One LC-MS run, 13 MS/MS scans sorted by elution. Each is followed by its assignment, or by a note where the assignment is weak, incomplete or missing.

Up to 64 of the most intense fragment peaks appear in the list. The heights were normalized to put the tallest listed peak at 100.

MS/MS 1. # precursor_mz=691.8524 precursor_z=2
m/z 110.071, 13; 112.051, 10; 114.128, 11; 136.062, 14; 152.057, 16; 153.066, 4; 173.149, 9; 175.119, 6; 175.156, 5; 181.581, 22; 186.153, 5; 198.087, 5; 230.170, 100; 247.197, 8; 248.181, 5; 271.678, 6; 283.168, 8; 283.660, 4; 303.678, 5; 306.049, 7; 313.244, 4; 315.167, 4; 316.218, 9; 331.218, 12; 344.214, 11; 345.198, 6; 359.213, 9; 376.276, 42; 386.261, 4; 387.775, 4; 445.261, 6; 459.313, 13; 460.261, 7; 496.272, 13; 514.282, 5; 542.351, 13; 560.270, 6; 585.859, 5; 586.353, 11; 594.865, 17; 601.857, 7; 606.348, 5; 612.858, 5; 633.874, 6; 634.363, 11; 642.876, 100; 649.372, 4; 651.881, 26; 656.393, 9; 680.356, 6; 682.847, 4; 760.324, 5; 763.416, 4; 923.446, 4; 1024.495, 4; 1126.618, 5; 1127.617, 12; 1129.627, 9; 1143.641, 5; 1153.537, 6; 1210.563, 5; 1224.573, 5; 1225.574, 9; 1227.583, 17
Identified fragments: 376.276 is y1 +K[TMT6plex]; 649.372 is y4 +GSE; 763.416 is y5 +N; 923.446 is y6 +C[Carbamidomethyl]; 1024.495 is y7 +T; 359.213 is b1 +[TMT6plex]-E; 460.261 is b2 +T; 331.218 is a1; 682.847 is precursor-H2O^2; 230.170 is tag ion
ID: [TMT6plex]-ETC[Carbamidomethyl]NGSEK[TMT6plex] (highly likely, 90%)
Mods: a TMT 6/10/11-plex tag on the N-terminus, carbamidomethylation on C3 and a TMT 6/10/11-plex tag on K8
Cleavages seen: 5 of 7
From protein: Uncharacterized protein (PF3D7_1149400, Q8IHM9)
Neutral mass: 1381.690 Da

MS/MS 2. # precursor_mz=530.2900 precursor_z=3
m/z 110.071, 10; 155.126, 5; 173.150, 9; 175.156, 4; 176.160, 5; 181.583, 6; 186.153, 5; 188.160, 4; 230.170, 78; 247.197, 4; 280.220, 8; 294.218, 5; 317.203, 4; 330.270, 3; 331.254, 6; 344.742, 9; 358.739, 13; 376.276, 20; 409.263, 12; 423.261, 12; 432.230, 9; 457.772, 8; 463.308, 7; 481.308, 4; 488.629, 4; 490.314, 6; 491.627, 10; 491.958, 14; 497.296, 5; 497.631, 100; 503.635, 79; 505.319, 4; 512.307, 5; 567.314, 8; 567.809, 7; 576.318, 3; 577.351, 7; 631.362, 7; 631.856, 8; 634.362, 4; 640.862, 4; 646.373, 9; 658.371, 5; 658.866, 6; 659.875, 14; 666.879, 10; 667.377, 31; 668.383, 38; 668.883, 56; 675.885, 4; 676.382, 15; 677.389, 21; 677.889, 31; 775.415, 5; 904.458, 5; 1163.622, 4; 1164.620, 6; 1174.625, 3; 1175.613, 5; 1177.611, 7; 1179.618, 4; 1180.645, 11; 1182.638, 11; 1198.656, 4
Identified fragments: 376.276 is y1 +K[TMT6plex]; 463.308 is y2 +S; 577.351 is y3 +N; 294.218 is b1^2 +[TMT6plex]-K[TMT6plex]; 358.739 is b2^2 +E; 423.261 is b3^2 +E; 646.373 is y4-H3PO4; 775.415 is y5-H3PO4; 904.458 is y6-H3PO4; 457.772 is b4-H3PO4^2; 497.631 is precursor-H3PO4^3; 230.170 is tag ion
ID: [TMT6plex]-K[TMT6plex]EES[Phospho]NSK[TMT6plex] (highly likely, 95%)
Mods: a TMT 6/10/11-plex tag on the N-terminus, a TMT 6/10/11-plex tag on K1, phosphorylation on S4 and a TMT 6/10/11-plex tag on K7
Cleavages seen: 6 of 6
From protein: ATP-dependent RNA helicase DDX60, putative (PF3D7_0903400, Q8I3B4)
Neutral mass: 1587.848 Da

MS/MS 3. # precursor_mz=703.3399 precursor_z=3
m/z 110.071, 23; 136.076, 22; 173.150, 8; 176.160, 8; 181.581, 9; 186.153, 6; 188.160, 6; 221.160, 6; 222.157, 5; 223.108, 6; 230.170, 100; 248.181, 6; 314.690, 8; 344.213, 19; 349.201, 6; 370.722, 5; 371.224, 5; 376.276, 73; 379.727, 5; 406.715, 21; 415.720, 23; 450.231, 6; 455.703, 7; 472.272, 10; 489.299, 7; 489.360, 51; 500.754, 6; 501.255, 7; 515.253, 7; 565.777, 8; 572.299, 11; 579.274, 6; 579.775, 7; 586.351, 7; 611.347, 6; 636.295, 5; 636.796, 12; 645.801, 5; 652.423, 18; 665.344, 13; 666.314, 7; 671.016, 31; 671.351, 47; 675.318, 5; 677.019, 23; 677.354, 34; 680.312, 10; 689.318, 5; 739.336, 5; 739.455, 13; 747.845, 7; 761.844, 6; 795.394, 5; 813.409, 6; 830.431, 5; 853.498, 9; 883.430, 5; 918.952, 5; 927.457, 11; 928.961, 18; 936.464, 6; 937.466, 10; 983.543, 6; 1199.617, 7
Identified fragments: 376.276 is y1 +K[TMT6plex]; 489.360 is y2 +L; 652.423 is y3 +Y; 739.455 is y4 +S; 853.498 is y5 +N; 344.213 is b1 +[TMT6plex]-N; 472.272 is b2 +Q; 314.690 is b3^2 +R; 830.431 is b5 +SD; 415.720 is b5^2; 611.347 is b3-NH3; 349.201 is b4-H2O^2; 813.409 is b5-NH3; 406.715 is b5-H2O^2; 450.231 is b6-H3PO4^2; 579.274 is b8-H3PO4^2; 636.295 is b9-H3PO4^2; 136.076 is immonium Y; 230.170 is tag ion; 579.775 is b8-H3PO4^2+i
ID: [TMT6plex]-NQRSDS[Phospho]EENSYLK[TMT6plex] (more likely than not, 65%) / [TMT6plex]-NQRS[Phospho]DSEENSYLK[TMT6plex] (less likely, 35%)
These differ only in where the modification sits.
From protein: Uncharacterized protein (PF3D7_1224700, Q8I5H0)
Neutral mass: 2106.998 Da

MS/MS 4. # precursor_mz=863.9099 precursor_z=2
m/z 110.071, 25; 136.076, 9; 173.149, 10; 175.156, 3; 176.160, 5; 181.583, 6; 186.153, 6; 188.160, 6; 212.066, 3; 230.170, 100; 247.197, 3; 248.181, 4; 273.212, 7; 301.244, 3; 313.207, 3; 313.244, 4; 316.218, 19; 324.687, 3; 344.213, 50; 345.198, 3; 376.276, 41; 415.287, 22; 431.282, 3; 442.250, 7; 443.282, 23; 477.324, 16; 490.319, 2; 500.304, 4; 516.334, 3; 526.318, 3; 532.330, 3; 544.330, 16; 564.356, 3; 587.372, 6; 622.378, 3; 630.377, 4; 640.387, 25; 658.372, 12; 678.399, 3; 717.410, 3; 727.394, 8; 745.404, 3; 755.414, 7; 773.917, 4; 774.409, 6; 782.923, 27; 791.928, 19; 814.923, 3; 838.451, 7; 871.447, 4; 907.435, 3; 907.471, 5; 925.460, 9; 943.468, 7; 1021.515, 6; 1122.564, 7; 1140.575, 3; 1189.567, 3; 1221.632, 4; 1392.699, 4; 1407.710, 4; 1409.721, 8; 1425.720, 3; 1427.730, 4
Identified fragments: 376.276 is y1 +K[TMT6plex]; 477.324 is y2 +T; 640.387 is y3 +Y; 755.414 is y4 +D; 344.213 is b1 +[TMT6plex]-N; 443.282 is b2 +V; 544.330 is b3 +T; 658.372 is b4 +N; 622.378 is y3-H2O; 838.451 is y5-CH4SO; 526.318 is b3-H2O; 727.394 is b5-H3PO4; 316.218 is a1; 415.287 is a2; 516.334 is a3; 630.377 is a4; 814.923 is precursor-H3PO4^2; 136.076 is immonium Y; 230.170 is tag ion
ID: [TMT6plex]-NVTNS[Phospho]M[Oxidation]DYTK[TMT6plex] (almost certain, 99%)
Mods: a TMT 6/10/11-plex tag on the N-terminus, phosphorylation on S5, oxidation on M6 and a TMT 6/10/11-plex tag on K10
Cleavages seen: 8 of 9
From protein: Uncharacterized protein (PF3D7_0825000, C0H4X7)
Neutral mass: 1725.805 Da

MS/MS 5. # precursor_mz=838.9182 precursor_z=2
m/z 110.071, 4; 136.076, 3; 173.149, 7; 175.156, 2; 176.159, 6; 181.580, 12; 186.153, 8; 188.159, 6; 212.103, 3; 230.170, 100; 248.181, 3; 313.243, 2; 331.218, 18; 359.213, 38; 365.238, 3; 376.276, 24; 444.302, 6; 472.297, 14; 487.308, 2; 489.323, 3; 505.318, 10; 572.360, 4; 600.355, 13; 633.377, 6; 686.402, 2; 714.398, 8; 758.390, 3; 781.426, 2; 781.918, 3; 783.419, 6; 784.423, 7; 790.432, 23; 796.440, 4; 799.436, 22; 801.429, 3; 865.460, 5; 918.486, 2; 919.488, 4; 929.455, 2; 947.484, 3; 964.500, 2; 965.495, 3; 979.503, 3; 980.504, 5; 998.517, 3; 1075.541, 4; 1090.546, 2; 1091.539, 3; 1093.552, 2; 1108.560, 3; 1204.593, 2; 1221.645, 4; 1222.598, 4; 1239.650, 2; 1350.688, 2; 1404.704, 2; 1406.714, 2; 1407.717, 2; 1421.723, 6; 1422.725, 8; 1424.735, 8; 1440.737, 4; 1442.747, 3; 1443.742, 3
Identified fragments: 376.276 is y1 +K[TMT6plex]; 505.318 is y2 +E; 633.377 is y3 +Q; 796.440 is y4 +Y; 359.213 is b1 +[TMT6plex]-E; 472.297 is b2 +L; 600.355 is b3 +Q; 714.398 is b4 +N; 487.308 is y2-H2O; 865.460 is y5-H3PO4; 979.503 is y6-H3PO4; 783.419 is b5-H3PO4; 331.218 is a1; 444.302 is a2; 572.360 is a3; 686.402 is a4; 136.076 is immonium Y; 230.170 is tag ion
ID: [TMT6plex]-ELQNS[Phospho]YQEK[TMT6plex] (almost certain, 99%)
Mods: a TMT 6/10/11-plex tag on the N-terminus, phosphorylation on S5 and a TMT 6/10/11-plex tag on K9
Cleavages seen: 8 of 8
From protein: Nuclear segregation protein (PF3D7_0617200, C6KT13)
Neutral mass: 1675.822 Da

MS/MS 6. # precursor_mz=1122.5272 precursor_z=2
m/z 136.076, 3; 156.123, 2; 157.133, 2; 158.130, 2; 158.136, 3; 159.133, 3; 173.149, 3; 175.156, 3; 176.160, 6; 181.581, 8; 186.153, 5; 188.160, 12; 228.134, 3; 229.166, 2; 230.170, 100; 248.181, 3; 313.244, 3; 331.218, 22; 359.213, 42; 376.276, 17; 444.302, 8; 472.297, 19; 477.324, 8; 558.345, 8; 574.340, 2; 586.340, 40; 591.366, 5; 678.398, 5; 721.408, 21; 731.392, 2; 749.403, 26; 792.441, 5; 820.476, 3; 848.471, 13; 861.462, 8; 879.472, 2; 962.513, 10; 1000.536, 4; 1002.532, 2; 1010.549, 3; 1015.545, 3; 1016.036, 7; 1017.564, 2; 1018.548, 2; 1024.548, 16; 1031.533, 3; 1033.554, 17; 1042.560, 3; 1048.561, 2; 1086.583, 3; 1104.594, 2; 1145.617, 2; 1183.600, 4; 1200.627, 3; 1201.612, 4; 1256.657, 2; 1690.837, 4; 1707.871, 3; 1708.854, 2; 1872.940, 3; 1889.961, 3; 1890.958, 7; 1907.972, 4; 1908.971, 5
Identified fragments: 376.276 is y1 +K[TMT6plex]; 477.324 is y2 +T; 591.366 is y3 +N; 678.398 is y4 +S; 792.441 is y5 +N; 359.213 is b1 +[TMT6plex]-E; 472.297 is b2 +L; 586.340 is b3 +N; 749.403 is b4 +Y; 848.471 is b5 +V; 962.513 is b6 +N; 574.340 is y3-NH3; 861.462 is y6-H3PO4; 1017.564 is y7-H3PO4; 731.392 is b4-H2O; 1031.533 is b7-H3PO4; 331.218 is a1; 444.302 is a2; 558.345 is a3; 721.408 is a4; 820.476 is a5; 228.134 is int(LN); 136.076 is immonium Y; 230.170 is tag ion
ID: [TMT6plex]-ELNYVNS[Phospho]RS[Phospho]NSNTK[TMT6plex] (almost certain, 99%)
Mods: a TMT 6/10/11-plex tag on the N-terminus, phosphorylation on S7, phosphorylation on S9 and a TMT 6/10/11-plex tag on K14
Cleavages seen: 11 of 13
From protein: SNF2 helicase, putative (PF3D7_0624600, C6KT82)
Neutral mass: 2243.040 Da

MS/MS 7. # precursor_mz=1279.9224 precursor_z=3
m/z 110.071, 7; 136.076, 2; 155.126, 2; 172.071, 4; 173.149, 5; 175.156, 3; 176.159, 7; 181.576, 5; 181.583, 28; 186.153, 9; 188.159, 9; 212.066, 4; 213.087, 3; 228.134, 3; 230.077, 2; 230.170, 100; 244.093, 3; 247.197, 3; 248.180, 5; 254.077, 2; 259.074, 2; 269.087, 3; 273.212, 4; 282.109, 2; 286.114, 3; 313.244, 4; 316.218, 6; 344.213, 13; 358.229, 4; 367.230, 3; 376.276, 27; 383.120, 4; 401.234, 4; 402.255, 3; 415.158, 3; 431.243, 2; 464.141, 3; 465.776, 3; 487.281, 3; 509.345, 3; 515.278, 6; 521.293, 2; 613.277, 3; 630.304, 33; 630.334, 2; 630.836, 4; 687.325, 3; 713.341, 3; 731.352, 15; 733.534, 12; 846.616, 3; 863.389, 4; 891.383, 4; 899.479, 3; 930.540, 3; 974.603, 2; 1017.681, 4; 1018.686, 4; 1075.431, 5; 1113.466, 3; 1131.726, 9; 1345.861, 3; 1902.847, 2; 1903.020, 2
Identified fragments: 376.276 is y1 +K[TMT6plex]; 733.534 is y2 +K[TMT6plex]; 846.616 is y3 +I; 1017.681 is y5 +GN; 509.345 is y5^2; 1131.726 is y6 +N; 1345.861 is y8 +TI; 344.213 is b1 +[TMT6plex]-N; 401.234 is b2 +G; 515.278 is b3 +N; 630.304 is b4 +D; 731.352 is b5 +T; 891.383 is b6 +C[Carbamidomethyl]; 613.277 is b4-NH3; 713.341 is b5-H2O; 1075.431 is b8-H3PO4; 316.218 is a1; 487.281 is a3; 863.389 is a6; 286.114 is int(NGN); 415.158 is int(NGNE); 230.170 is tag ion; 1018.686 is y5+i
ID: [TMT6plex]-NGNDTC[Carbamidomethyl]S[Phospho]DEM[Oxidation]NGDETINGNETINGNIK[TMT6plex]K[TMT6plex] (more likely than not, 75%) / [TMT6plex]-NGNDTC[Carbamidomethyl]SDEM[Oxidation]NGDET[Phospho]INGNETINGNIK[TMT6plex]K[TMT6plex] (less likely, 10%)
These differ only in where the modification sits.
From protein: Translational activator GCN1, putative (PF3D7_1305300, C0H5A0)
Neutral mass: 3836.745 Da

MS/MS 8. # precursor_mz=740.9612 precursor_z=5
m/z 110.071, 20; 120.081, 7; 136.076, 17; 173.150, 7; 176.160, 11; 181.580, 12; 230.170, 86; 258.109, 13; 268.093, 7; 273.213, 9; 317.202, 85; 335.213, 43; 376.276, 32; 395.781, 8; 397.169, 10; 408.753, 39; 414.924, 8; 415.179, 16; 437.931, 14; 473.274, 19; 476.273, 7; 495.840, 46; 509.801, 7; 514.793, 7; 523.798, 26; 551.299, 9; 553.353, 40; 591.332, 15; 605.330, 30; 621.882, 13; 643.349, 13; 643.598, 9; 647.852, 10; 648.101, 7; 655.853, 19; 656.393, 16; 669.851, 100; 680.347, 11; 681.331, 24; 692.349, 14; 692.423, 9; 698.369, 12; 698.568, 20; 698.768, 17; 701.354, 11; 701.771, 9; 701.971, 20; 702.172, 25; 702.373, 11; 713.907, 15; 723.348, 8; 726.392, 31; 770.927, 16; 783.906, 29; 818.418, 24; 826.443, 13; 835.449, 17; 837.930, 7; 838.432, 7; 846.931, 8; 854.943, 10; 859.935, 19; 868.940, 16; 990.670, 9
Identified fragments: 376.276 is y1 +K[TMT6plex]; 990.670 is y5; 495.840 is y5^2; 553.353 is y6^2 +D; 621.882 is y7^2 +H; 414.924 is y7^3; 408.753 is b3^2 +[TMT6plex]-NK[TMT6plex]D; 473.274 is b4^2 +E; 523.798 is b5^2 +T; 605.330 is b6^2 +Y; 669.851 is b7^2 +E; 726.392 is b8^2 +I; 783.906 is b9^2 +D; 656.393 is y8-H3PO4^2; 713.907 is y9-H3PO4^2; 770.927 is y10-H3PO4^2; 835.449 is y11-H3PO4^2; 514.793 is b5-H2O^2; 818.418 is b10-H3PO4^2; 868.940 is b11-H3PO4^2; 110.071 is immonium H; 136.076 is immonium Y; 230.170 is tag ion
ID: [TMT6plex]-NK[TMT6plex]DETYEIDS[Phospho]TVENDS[Phospho]HDGSLK[TMT6plex]K[TMT6plex] (highly likely, 90%) / [TMT6plex]-NK[TMT6plex]DETYEIDST[Phospho]VENDS[Phospho]HDGSLK[TMT6plex]K[TMT6plex] (less likely, 10%)
These differ only in where the modification sits.
Mods: a TMT 6/10/11-plex tag on the N-terminus, a TMT 6/10/11-plex tag on K2, phosphorylation on S10, phosphorylation on S16, a TMT 6/10/11-plex tag on K22 and a TMT 6/10/11-plex tag on K23
Cleavages seen: 11 of 22
From protein: Pre-mRNA-processing-splicing factor 8, putative (PF3D7_0405400, Q8I1X5)
Neutral mass: 3699.770 Da

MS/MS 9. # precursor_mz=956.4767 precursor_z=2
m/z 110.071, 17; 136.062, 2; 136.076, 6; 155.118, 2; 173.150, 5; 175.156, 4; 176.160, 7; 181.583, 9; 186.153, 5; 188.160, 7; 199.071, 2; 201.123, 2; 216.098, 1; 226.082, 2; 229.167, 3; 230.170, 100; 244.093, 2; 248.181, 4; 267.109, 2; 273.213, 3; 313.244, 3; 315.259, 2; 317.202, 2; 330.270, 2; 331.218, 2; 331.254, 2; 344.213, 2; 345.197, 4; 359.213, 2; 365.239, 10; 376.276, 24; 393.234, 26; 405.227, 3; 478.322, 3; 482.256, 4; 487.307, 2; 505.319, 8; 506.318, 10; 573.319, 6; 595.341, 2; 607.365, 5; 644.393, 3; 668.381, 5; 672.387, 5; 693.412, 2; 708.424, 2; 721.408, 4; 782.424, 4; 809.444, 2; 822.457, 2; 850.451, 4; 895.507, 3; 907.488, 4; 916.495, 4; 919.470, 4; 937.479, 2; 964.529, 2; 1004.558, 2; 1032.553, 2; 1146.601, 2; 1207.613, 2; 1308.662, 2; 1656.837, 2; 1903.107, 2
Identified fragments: 376.276 is y1 +K[TMT6plex]; 505.319 is y2 +E; 668.381 is y3 +Y; 782.424 is y4 +N; 895.507 is y5 +I; 393.234 is b1 +[TMT6plex]-Y; 506.318 is b2 +I; 607.365 is b3 +T; 721.408 is b4 +N; 850.451 is b5 +E; 487.307 is y2-H2O; 964.529 is y6-H3PO4; 1207.613 is y8-H3PO4; 1308.662 is y9-H3PO4; 919.470 is b6-H3PO4; 1032.553 is b7-H3PO4; 1146.601 is b8-H3PO4; 365.239 is a1; 478.322 is a2; 693.412 is a4; 822.457 is a5; 907.488 is precursor-H3PO4^2; 136.076 is immonium Y; 230.170 is tag ion
ID: [TMT6plex]-YITNES[Phospho]INYEK[TMT6plex] (almost certain, 99%)
Mods: a TMT 6/10/11-plex tag on the N-terminus, phosphorylation on S6 and a TMT 6/10/11-plex tag on K11
Cleavages seen: 10 of 10
From protein: Histone-arginine methyltransferase CARM1, putative (PF3D7_0811500, A0A5K1K956)
Neutral mass: 1910.939 Da

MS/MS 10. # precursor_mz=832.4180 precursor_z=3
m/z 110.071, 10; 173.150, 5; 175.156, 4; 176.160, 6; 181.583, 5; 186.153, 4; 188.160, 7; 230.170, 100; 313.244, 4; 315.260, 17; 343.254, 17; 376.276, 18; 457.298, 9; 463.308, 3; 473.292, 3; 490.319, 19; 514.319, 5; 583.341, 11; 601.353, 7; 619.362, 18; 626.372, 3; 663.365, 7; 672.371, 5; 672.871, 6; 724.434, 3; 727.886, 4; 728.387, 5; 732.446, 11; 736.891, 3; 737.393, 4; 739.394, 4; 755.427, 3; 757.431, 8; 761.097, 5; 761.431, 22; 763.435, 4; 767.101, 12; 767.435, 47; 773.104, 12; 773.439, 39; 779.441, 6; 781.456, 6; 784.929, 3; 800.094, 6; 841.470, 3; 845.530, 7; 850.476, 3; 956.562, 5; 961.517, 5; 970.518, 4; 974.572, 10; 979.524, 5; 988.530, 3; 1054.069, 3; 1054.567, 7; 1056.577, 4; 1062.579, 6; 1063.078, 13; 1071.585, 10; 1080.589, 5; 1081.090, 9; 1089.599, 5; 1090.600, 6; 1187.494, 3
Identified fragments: 376.276 is y1 +K[TMT6plex]; 490.319 is y2 +N; 619.362 is y3 +E; 732.446 is y4 +I; 845.530 is y5 +L; 974.572 is y6 +E; 1089.599 is y7 +D; 343.254 is b1 +[TMT6plex]-I; 457.298 is b2 +N; 514.319 is b3 +G; 473.292 is y2-NH3; 601.353 is y3-H2O; 956.562 is y6-H2O; 1071.585 is y7-H2O; 583.341 is b4-H3PO4; 315.260 is a1; 230.170 is tag ion; 1090.600 is y7+i
ID: [TMT6plex]-INGS[Phospho]SS[Phospho]NK[TMT6plex]DELIENK[TMT6plex] (about even, 40%) / [TMT6plex]-INGS[Phospho]S[Phospho]SNK[TMT6plex]DELIENK[TMT6plex] (less likely, 35%) / [TMT6plex]-INGSS[Phospho]S[Phospho]NK[TMT6plex]DELIENK[TMT6plex] (less likely, 25%)
These differ only in where the modification sits.
From protein: Splicing factor 1 (PF3D7_1321700, Q8IE99)
Neutral mass: 2494.232 Da

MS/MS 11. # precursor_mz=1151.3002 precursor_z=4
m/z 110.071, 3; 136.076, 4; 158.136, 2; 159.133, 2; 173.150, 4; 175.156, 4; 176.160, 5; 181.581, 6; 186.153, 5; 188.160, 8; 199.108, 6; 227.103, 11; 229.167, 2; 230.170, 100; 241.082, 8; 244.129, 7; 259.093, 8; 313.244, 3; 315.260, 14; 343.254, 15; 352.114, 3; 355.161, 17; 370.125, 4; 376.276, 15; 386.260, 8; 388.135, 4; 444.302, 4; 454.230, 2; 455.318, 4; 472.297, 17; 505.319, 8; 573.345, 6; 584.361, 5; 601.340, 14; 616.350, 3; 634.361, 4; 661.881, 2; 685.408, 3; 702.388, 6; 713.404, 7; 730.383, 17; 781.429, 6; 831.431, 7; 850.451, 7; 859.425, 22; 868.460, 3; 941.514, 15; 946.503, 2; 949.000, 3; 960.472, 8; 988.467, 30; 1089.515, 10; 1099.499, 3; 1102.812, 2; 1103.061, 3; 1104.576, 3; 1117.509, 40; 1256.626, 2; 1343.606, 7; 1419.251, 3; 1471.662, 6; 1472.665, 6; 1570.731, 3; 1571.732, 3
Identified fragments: 376.276 is y1 +K[TMT6plex]; 505.319 is y2 +E; 634.361 is y3 +E; 781.429 is y4 +F; 868.460 is y5 +S; 343.254 is b1 +[TMT6plex]-I; 472.297 is b2 +E; 601.340 is b3 +E; 730.383 is b4 +E; 859.425 is b5 +E; 988.467 is b6 +E; 1117.509 is b7 +E; 1343.606 is b9 +PE; 1471.662 is b10 +Q; 1570.731 is b11 +V; 616.350 is y3-H2O; 850.451 is y5-H2O; 1099.499 is b7-H2O; 315.260 is a1; 444.302 is a2; 573.345 is a3; 702.388 is a4; 831.431 is a5; 960.472 is a6; 1089.515 is a7; 199.108 is int(EP-CO); 227.103 is int(EP); 241.082 is int(EE-H2O); 259.093 is int(EE); 355.161 is int(PEQ); 370.125 is int(EEE-H2O); 388.135 is int(EEE); 454.230 is int(PEQV); 455.318 is int(PK[TMT6plex]); 584.361 is int(PK[TMT6plex]E); 713.404 is int(PK[TMT6plex]EE); 941.514 is int(PK[TMT6plex]EEID); 136.076 is immonium Y; 230.170 is tag ion; 1472.665 is b10+i; 1571.732 is b11+i
ID: [TMT6plex]-IEEEEEEPEQVPK[TMT6plex]EEIDY[Phospho]AT[Phospho]QENK[TMT6plex]SFEEK[TMT6plex] (about even, 40%) / [TMT6plex]-IEEEEEEPEQVPK[TMT6plex]EEIDY[Phospho]ATQENK[TMT6plex]S[Phospho]FEEK[TMT6plex] (less likely, 30%) / [TMT6plex]-IEEEEEEPEQVPK[TMT6plex]EEIDYAT[Phospho]QENK[TMT6plex]S[Phospho]FEEK[TMT6plex] (less likely, 25%)
These differ only in where the modification sits.
From protein: Glideosome-associated protein 45 (GAP45, Q8I5I8)
Neutral mass: 4601.172 Da

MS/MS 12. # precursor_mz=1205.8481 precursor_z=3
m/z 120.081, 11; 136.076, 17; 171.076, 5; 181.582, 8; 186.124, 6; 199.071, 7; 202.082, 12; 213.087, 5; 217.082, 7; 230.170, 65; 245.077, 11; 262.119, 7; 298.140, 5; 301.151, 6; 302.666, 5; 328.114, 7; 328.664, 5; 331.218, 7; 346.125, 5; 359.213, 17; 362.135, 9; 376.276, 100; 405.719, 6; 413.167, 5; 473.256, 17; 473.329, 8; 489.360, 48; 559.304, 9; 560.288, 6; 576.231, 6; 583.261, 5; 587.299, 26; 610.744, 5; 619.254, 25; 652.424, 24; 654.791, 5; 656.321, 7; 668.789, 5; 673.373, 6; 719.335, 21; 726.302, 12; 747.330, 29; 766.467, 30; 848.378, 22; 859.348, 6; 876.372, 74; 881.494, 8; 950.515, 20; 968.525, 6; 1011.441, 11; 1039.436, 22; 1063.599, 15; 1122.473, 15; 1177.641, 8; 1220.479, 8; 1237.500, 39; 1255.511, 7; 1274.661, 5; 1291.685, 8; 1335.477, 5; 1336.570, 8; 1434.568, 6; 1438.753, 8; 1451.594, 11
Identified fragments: 376.276 is y1 +K[TMT6plex]; 489.360 is y2 +I; 652.424 is y3 +Y; 766.467 is y4 +N; 881.494 is y5 +D; 359.213 is b1 +[TMT6plex]-E; 473.256 is b2 +N; 587.299 is b3 +N; 747.330 is b4 +C[Carbamidomethyl]; 876.372 is b5 +E; 1039.436 is b6 +Y; 1335.477 is b8 +T[Phospho]D; 950.515 is y6-H3PO4; 1063.599 is y7-H3PO4; 1177.641 is y8-H3PO4; 1291.685 is y9-H3PO4; 1438.753 is y10-H3PO4; 859.348 is b5-NH3; 1122.473 is b7-H3PO4; 1237.500 is b8-H3PO4; 1336.570 is b9-H3PO4; 1451.594 is b10-H3PO4; 331.218 is a1; 559.304 is a3; 719.335 is a4; 848.378 is a5; 1011.441 is a6; 202.082 is int(SN); 217.082 is int(DE-CO); 245.077 is int(DE); 262.119 is int(FN); 301.151 is int(SNV); 328.114 is int(DET-H2O); 346.125 is int(DET); 120.081 is immonium F; 136.076 is immonium Y; 230.170 is tag ion
ID: [TMT6plex]-ENNC[Carbamidomethyl]EYT[Phospho]DVDETSNVFNNLS[Phospho]DNYIK[TMT6plex] (almost certain, 99%)
Mods: a TMT 6/10/11-plex tag on the N-terminus, carbamidomethylation on C4, phosphorylation on T7, phosphorylation on S20 and a TMT 6/10/11-plex tag on K25
Cleavages seen: 12 of 24
From protein: J domain-containing protein (PF3D7_1142100, Q8IHU4)
Neutral mass: 3614.522 Da

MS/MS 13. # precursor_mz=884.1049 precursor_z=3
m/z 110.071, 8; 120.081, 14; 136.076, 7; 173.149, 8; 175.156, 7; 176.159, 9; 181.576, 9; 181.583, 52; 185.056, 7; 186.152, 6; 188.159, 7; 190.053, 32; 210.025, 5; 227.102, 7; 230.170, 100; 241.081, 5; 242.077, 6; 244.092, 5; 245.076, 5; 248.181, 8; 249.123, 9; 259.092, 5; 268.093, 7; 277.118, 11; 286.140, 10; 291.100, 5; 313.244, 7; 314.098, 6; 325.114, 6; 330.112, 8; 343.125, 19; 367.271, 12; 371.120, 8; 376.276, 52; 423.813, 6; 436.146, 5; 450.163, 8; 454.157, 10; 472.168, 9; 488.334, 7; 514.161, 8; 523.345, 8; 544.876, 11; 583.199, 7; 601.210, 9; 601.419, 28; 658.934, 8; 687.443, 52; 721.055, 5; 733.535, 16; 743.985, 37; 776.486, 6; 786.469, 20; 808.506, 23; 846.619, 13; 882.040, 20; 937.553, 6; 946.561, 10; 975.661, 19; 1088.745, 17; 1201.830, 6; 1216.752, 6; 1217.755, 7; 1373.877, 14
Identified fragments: 376.276 is y1 +K[TMT6plex]; 733.535 is y2 +K[TMT6plex]; 367.271 is y2^2; 846.619 is y3 +I; 423.813 is y3^2; 975.661 is y4 +E; 488.334 is y4^2; 1088.745 is y5 +L; 544.876 is y5^2; 1201.830 is y6 +I; 601.419 is y6^2; 658.934 is y7^2 +D; 1373.877 is y8 +G; 687.443 is y8^2; 743.985 is y9^2 +I; 808.506 is y10^2 +E; 882.040 is y11^2 +F; 946.561 is y12^2 +E; 190.053 is b1 +[Acetyl]-M[Oxidation]; 291.100 is b2 +T; 937.553 is y12-H2O^2; 227.102 is b2-CH4SO; 330.112 is b3-H2O; 241.081 is int(EE-H2O); 245.076 is int(DE); 249.123 is int(EF-CO); 259.092 is int(EE); 277.118 is int(EF); 286.140 is int(IGD); 120.081 is immonium F; 230.170 is tag ion
ID: [Acetyl]-M[Oxidation]TGS[Phospho]DEEFEIGDILEIK[TMT6plex]K[TMT6plex] (more likely than not, 80%) / [Acetyl]-M[Oxidation]T[Phospho]GSDEEFEIGDILEIK[TMT6plex]K[TMT6plex] (less likely, 20%)
These differ only in where the modification sits.
From protein: Heterochromatin protein 1 (PF3D7_1220900, Q8I5K4)
Neutral mass: 2649.293 Da

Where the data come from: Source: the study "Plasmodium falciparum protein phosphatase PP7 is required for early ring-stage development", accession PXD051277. Material from Plasmodium falciparum 3D7 was analysed. Sample conditions: strain: 3D7 DiCre PP7-HA:loxP; material: schizonts (saponin-lysed parasite pellet); medium: RPMI 1640 with Albumax II in human erythrocytes; extract: SMOAC phosphopeptide enrichment, basic reversed-phase fractionation; tmt channels: vehicle (DMSO) vs rapamycin-induced PP7 disruption, 5 each; fraction: fraction 4. The sample was digested using trypsin. Instrument: Orbitrap Eclipse; fragmentation: HCD.